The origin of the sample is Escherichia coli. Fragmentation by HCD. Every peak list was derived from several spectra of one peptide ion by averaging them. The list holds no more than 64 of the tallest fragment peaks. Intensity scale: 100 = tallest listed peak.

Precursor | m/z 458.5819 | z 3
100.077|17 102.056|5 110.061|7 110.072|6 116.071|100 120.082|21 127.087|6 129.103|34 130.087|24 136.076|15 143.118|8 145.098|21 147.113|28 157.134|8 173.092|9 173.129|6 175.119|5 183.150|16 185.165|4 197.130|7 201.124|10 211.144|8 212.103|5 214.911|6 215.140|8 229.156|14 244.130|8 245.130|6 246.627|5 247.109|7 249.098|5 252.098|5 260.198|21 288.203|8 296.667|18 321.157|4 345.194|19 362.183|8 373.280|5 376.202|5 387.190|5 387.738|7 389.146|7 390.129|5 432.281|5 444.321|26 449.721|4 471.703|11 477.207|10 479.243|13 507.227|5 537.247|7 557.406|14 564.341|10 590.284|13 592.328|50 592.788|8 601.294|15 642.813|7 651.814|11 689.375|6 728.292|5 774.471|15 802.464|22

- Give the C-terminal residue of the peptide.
  K (lysine).

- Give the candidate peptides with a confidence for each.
  Q[-17.0265]YDINEAIALLK (99%)

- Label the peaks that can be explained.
  147.113: y1
260.198: y2
373.280: y3
444.321: y4
557.406: y5
390.129: b3
129.103: y1-H2O
130.087: y1-NH3
728.292: b6-H2O
247.109: a2
102.056: imm E
136.076: imm Y

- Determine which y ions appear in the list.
  y1, y2, y3, y4 and y5.

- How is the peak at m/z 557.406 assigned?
  m/z 557.406 is assigned as y5, that is, the last 5 residues (IALLK), charge 1+.

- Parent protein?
  Large ribosomal subunit protein uL1 (rplA, P0A7L0), residues 20 to 31.

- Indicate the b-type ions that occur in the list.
  b3.